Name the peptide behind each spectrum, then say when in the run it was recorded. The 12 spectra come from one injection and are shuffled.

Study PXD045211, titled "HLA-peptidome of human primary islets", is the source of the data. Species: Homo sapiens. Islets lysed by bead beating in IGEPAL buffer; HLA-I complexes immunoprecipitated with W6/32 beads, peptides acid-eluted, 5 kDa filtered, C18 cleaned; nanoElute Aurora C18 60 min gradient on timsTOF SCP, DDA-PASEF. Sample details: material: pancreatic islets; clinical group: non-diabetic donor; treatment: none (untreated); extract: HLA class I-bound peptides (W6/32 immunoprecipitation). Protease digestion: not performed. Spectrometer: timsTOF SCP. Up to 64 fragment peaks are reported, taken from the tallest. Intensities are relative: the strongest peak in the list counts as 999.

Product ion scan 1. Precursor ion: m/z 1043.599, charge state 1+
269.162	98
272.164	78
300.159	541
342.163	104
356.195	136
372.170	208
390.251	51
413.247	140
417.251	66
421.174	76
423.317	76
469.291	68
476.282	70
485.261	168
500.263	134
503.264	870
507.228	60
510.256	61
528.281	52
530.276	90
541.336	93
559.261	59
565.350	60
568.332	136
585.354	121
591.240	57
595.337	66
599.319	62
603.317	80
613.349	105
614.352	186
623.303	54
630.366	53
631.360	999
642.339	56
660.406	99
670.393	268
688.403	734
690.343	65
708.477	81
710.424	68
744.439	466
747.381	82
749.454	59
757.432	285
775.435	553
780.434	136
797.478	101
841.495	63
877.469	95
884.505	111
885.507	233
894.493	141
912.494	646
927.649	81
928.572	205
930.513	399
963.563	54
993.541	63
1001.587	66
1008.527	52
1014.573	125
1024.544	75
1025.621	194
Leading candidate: DALLKFSHI
Chance of being right: 99%
Peak identities: 269.16 (y2) | 272.16 (a3) | 300.16 (b3) | 356.20 (y3) | 372.17 (int. FSH) | 413.25 (b4) | 476.28 (int. LKFS) | 485.26 (y4-18) | 500.26 (int. KFSH) | 503.26 (y4) | 541.34 (b5) | 613.35 (y5-18) | 631.36 (y5) | 660.41 (a6) | 670.39 (b6-18) | 688.40 (b6) | 744.44 (y6) | 757.43 (b7-18) | 775.44 (b7) | 884.51 (a8) | 894.49 (b8-18) | 912.49 (b8) | 928.57 (y8)
tR = 44.0 min

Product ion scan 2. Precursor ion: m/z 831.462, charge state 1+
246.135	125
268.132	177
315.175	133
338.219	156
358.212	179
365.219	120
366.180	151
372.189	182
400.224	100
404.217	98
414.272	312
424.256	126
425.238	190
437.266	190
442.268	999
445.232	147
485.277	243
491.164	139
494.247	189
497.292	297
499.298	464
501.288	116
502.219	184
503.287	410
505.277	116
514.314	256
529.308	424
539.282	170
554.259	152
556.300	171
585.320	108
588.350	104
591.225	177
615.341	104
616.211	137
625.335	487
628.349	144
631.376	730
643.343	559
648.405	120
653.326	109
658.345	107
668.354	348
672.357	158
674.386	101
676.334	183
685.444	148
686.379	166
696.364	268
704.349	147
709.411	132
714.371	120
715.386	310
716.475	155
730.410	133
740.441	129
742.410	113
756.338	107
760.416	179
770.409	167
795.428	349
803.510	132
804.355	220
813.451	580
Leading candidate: AEKLGGSAV
Chance of being right: 99%
Peak identities: 315.18 (y4-18) | 372.19 (y5-18) | 414.27 (a4) | 424.26 (b4-18) | 425.24 (b4-17) | 442.27 (b4) | 485.28 (y6-18) | 499.30 (b5) | 503.29 (y6) | 539.28 (b6-17) | 556.30 (b6) | 615.34 (a7) | 625.34 (b7-18) | 631.38 (y7) | 643.34 (b7) | 686.38 (a8) | 696.36 (b8-18) | 714.37 (b8) | 742.41 (y8-18) | 760.42 (y8) | 813.45 (precursor-18)
tR = 15.2 min

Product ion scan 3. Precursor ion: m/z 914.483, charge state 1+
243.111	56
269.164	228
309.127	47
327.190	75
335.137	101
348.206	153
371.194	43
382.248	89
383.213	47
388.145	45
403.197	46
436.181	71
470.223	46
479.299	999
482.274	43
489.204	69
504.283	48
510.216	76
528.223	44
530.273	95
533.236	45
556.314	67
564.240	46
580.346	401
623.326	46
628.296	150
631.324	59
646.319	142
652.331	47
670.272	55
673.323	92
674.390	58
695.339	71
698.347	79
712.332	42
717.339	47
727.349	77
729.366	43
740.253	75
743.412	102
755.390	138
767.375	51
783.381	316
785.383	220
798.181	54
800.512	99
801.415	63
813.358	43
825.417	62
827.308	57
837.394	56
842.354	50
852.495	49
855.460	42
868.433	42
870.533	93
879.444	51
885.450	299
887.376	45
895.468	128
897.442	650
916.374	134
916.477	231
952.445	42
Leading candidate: NGYTPLHI
Chance of being right: 99%
Peak identities: 269.16 (y2) | 335.14 (b3) | 348.21 (int. PLH) | 382.25 (y3) | 436.18 (b4) | 479.30 (y4) | 533.24 (b5) | 580.35 (y5) | 646.32 (b6) | 743.41 (y6) | 755.39 (a7) | 783.38 (b7) | 897.44 (precursor-17)
tR = 37.5 min

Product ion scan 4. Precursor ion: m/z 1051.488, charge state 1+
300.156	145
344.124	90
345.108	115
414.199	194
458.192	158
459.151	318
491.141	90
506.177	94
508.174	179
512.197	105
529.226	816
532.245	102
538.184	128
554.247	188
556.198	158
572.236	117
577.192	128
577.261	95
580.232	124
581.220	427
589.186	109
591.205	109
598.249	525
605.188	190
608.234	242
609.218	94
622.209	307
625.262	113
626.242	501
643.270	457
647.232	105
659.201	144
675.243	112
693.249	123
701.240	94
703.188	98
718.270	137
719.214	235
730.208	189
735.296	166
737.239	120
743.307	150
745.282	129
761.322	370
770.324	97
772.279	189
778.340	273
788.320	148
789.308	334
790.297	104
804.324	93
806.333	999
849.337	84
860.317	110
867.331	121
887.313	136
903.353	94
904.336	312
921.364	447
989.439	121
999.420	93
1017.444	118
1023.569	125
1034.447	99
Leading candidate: ALDNDNYNL
Chance of being right: 99%
Peak identities: 300.16 (b3) | 344.12 (int. NDN) | 345.11 (int. DND) | 414.20 (b4) | 458.19 (int. LDND) | 459.15 (int. DNDN) | 512.20 (b5-17) | 529.23 (b5) | 625.26 (b6-18) | 626.24 (b6-17) | 643.27 (b6) | 735.30 (y6-17) | 778.34 (a7) | 788.32 (b7-18) | 789.31 (b7-17) | 806.33 (b7) | 849.34 (y7-18) | 903.35 (b8-17) | 1034.45 (precursor-17)
tR = 38.7 min

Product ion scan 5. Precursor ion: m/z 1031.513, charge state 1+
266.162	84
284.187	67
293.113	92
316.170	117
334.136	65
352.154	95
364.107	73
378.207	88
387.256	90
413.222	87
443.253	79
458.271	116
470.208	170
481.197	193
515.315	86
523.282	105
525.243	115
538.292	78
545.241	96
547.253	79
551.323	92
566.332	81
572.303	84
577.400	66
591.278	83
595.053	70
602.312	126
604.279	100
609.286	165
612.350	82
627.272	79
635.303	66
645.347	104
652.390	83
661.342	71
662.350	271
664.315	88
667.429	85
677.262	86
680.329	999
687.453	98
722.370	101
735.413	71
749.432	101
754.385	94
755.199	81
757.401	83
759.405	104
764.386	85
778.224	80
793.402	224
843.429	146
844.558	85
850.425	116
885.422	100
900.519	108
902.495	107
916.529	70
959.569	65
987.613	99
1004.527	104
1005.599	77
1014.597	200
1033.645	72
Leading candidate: STYEKALGY
Chance of being right: 99%
Peak identities: 352.15 (b3) | 481.20 (b4) | 551.32 (y5) | 591.28 (b5-18) | 609.29 (b5) | 662.35 (y6-18) | 680.33 (b6) | 793.40 (b7) | 843.43 (y7) | 850.43 (b8)
tR = 27.9 min

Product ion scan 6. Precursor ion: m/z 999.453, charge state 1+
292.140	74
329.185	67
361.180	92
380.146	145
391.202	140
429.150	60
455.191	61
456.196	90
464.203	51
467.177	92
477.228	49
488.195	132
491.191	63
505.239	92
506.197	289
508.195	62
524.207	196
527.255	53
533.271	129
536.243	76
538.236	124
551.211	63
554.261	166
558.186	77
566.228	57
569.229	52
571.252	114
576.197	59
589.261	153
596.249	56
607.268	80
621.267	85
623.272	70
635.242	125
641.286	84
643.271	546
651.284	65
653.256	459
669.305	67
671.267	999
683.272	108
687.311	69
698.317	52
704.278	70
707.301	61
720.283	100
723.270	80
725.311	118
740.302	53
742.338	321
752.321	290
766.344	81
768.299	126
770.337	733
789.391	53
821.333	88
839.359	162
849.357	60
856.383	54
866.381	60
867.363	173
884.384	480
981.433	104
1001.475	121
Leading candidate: SEYSGFVNP
Chance of being right: 99%
Peak identities: 329.19 (y3) | 380.15 (b3) | 391.20 (int. SGFV) | 455.19 (int. YSGF) | 467.18 (b4) | 506.20 (b5-18) | 524.21 (b5) | 533.27 (y5) | 643.27 (a6) | 653.26 (b6-18) | 671.27 (b6) | 742.34 (a7) | 752.32 (b7-18) | 766.34 (y7-17) | 770.34 (b7) | 856.38 (a8) | 866.38 (b8-18) | 867.36 (b8-17) | 884.38 (b8) | 981.43 (precursor-18)
tR = 39.9 min

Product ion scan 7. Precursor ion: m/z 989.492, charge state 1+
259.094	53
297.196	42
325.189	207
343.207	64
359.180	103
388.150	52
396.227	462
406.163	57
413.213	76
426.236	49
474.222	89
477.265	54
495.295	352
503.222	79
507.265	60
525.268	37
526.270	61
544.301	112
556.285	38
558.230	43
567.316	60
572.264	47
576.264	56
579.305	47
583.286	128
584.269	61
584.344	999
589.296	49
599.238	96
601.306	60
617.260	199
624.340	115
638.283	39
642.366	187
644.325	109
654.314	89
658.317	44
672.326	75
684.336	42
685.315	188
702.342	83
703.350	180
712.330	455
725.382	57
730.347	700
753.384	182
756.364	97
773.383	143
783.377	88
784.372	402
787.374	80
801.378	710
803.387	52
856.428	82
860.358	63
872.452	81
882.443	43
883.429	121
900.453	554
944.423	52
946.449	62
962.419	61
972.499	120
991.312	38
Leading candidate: EEFPNLAVA
Chance of being right: 99%
Peak identities: 259.09 (b2) | 325.19 (int. PNL) | 396.23 (int. PNLA) | 406.16 (b3) | 495.30 (int. PNLAV) | 503.22 (b4) | 567.32 (y6-17) | 584.34 (y6) | 617.26 (b5) | 702.34 (a6) | 712.33 (b6-18) | 730.35 (b6) | 773.38 (a7) | 783.38 (b7-18) | 801.38 (b7) | 872.45 (a8) | 882.44 (b8-18) | 883.43 (b8-17) | 900.45 (b8)
tR = 53.7 min

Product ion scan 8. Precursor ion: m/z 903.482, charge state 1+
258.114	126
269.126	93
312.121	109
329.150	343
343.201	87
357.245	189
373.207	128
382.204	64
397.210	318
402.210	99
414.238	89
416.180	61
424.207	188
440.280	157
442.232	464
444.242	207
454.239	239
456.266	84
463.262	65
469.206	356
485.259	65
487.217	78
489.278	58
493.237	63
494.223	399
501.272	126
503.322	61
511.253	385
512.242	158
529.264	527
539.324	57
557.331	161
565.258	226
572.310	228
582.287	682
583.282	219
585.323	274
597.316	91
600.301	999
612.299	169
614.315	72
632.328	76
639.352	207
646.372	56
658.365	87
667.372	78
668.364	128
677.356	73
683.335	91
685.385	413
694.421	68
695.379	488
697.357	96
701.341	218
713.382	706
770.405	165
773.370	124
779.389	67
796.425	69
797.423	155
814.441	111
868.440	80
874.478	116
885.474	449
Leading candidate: QEALSALTA
Chance of being right: 99%
Peak identities: 258.11 (b2) | 329.15 (b3) | 343.20 (int. ALSA) | 373.21 (int. SALT) | 414.24 (a4) | 424.21 (b4-18) | 442.23 (b4) | 444.24 (y5-18) | 501.27 (a5) | 511.25 (b5-18) | 512.24 (b5-17) | 529.26 (b5) | 557.33 (y6-18) | 572.31 (a6) | 582.29 (b6-18) | 583.28 (b6-17) | 600.30 (b6) | 646.37 (y7) | 685.39 (a7) | 695.38 (b7-18) | 713.38 (b7) | 796.43 (b8-18) | 797.42 (b8-17) | 814.44 (b8) | 885.47 (precursor-18)
tR = 41.4 min

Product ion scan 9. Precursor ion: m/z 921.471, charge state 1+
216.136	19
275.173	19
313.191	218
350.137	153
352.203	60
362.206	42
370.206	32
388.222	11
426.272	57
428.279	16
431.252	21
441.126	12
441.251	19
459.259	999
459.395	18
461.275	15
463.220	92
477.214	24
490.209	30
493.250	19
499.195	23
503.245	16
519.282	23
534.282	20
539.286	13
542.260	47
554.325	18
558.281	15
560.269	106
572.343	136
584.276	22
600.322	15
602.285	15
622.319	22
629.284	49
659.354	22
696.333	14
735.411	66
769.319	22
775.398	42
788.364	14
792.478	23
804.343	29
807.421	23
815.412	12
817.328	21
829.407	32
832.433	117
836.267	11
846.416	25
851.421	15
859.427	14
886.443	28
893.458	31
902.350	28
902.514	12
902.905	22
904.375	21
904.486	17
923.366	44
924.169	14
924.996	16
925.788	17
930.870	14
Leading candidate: GEYLPSKGA
Chance of being right: 99%
Peak identities: 216.14 (int. SK) | 275.17 (y3) | 313.19 (int. PSK) | 350.14 (b3) | 362.21 (y4) | 370.21 (int. PSKG) | 426.27 (int. LPSK) | 441.25 (y5-18) | 459.26 (y5) | 463.22 (b4) | 542.26 (b5-18) | 554.33 (y6-18) | 560.27 (b5) | 572.34 (y6) | 735.41 (y7) | 775.40 (b7) | 832.43 (b8)
tR = 18.9 min

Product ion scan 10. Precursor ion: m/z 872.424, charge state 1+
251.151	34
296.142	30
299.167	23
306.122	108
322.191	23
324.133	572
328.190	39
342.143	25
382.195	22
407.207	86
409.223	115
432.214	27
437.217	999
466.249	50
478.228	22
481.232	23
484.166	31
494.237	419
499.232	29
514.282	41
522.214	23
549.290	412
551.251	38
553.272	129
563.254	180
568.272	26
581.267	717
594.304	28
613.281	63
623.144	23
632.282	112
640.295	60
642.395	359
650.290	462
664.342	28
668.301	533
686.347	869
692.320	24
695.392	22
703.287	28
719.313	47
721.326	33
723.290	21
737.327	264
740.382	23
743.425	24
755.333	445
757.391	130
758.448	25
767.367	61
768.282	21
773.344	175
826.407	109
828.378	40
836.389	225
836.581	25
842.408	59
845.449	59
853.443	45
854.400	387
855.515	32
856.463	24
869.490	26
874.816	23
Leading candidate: DAHLGSSSV
Chance of being right: 99%
Peak identities: 251.15 (int. HL) | 322.19 (int. AHL) | 324.13 (b3) | 409.22 (a4) | 437.22 (b4) | 466.25 (a5) | 494.24 (b5) | 549.29 (y6) | 553.27 (a6) | 563.25 (b6-18) | 581.27 (b6) | 650.29 (b7-18) | 668.30 (b7) | 686.35 (y7) | 737.33 (b8-18) | 755.33 (b8) | 757.39 (y8) | 854.40 (precursor-18)
tR = 18.9 min

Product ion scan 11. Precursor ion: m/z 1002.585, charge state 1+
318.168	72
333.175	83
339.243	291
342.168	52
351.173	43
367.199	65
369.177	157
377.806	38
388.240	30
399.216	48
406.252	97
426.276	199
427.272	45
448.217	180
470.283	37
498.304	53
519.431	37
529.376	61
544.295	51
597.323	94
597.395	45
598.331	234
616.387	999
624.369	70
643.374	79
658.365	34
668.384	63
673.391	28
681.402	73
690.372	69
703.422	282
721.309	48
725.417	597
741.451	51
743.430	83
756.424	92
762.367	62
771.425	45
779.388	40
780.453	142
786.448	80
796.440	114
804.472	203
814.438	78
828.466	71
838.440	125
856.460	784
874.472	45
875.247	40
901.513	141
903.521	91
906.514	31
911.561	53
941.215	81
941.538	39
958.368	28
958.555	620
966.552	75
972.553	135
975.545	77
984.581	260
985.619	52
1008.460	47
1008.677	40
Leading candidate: TPTSPLKMK
Chance of being right: 99%
Peak identities: 339.24 (int. PLK) | 369.18 (b4-18) | 388.24 (y3-18) | 406.25 (y3) | 426.28 (int. SPLK) | 427.27 (int. SPLK M+1) | 470.28 (int. PLKM) | 597.32 (b6) | 616.39 (y5) | 624.37 (int. PTSPLK) | 703.42 (y6) | 725.42 (b7) | 786.45 (y7-18) | 804.47 (y7) | 828.47 (a8) | 838.44 (b8-18) | 856.46 (b8) | 901.51 (y8) | 984.58 (precursor-18)
tR = 12.5 min

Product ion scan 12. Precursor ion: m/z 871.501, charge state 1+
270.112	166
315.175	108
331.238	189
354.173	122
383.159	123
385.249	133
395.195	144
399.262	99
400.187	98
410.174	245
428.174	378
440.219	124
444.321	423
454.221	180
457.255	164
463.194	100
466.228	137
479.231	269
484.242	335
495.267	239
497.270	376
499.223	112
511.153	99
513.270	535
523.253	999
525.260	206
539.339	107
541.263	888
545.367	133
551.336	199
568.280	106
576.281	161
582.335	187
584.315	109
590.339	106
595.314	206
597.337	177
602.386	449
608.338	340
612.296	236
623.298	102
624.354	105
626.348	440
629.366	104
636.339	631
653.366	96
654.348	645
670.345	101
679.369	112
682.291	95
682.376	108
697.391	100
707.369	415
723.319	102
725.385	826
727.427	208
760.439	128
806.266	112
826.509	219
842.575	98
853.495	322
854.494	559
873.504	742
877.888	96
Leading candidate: GPDGTLLAK
Chance of being right: 99%
Peak identities: 270.11 (b3) | 331.24 (y3) | 385.25 (int. GTLL) | 399.26 (int. TLLA) | 400.19 (a5) | 410.17 (b5-18) | 428.17 (b5) | 444.32 (y4) | 484.24 (int. PDGTL) | 513.27 (a6) | 523.25 (b6-18) | 541.26 (b6) | 545.37 (y5) | 602.39 (y6) | 626.35 (a7) | 636.34 (b7-18) | 654.35 (b7) | 697.39 (a8) | 707.37 (b8-18) | 725.39 (b8) | 853.50 (precursor-18)
tR = 44.7 min